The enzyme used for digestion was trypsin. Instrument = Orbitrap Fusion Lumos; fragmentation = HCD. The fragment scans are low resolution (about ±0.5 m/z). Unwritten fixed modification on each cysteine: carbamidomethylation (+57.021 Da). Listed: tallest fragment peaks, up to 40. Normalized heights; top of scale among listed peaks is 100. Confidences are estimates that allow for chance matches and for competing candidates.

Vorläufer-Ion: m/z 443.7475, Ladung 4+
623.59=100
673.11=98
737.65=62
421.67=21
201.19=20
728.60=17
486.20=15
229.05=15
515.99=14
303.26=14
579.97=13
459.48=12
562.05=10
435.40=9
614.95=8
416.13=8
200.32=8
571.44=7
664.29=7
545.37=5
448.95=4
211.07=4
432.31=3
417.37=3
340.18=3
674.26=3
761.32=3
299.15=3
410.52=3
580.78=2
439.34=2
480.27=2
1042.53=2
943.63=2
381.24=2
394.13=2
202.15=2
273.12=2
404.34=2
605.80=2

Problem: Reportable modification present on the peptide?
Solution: No, none.

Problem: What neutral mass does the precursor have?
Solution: It comes to 1770.961 Da, via (m/z − 1.00728) × 4.

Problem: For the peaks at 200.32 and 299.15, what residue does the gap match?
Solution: The spacing comes out at 98.83. That corresponds to valine (V), residue mass 99.07.

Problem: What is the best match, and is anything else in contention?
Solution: {"AQVEVSQIRSEIEKR": 0.99}

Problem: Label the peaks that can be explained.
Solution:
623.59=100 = y10++
673.11=98 = y11++
737.65=62 = y12++
421.67=21 = unknown
201.19=20 = unknown
728.60=17 = y12-H2O++
486.20=15 = y12-H2O+++
229.05=15 = unknown
515.99=14 = y8++
303.26=14 = y2
579.97=13 = y9++
459.48=12 = y7++
562.05=10 = unknown
435.40=9 = unknown
614.95=8 = unknown
416.13=8 = y10+++
200.32=8 = b2
571.44=7 = unknown
664.29=7 = unknown
545.37=5 = y4
448.95=4 = unknown
211.07=4 = unknown
432.31=3 = y3
417.37=3 = unknown
340.18=3 = unknown
674.26=3 = unknown
761.32=3 = y6
299.15=3 = b3
410.52=3 = unknown
580.78=2 = unknown
439.34=2 = precursor-H2O++++
480.27=2 = unknown
1042.53=2 = unknown
943.63=2 = unknown
381.24=2 = unknown
394.13=2 = unknown
202.15=2 = unknown
273.12=2 = y4++
404.34=2 = unknown
605.80=2 = unknown

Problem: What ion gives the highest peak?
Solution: The annotation at m/z 623.59 is y10++, which stands for the last 10 residues (SQIRSEIEKR), charge 2+.

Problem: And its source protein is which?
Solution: Myosin-4 (unc-54, P02566), residues 1570 to 1584.

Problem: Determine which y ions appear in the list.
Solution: y2, y3, y4, y6, y7, y8, y9, y10, y11 and y12.

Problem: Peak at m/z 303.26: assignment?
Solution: What appears at m/z 303.26 is y2, namely the last 2 residues (KR), charge 1+.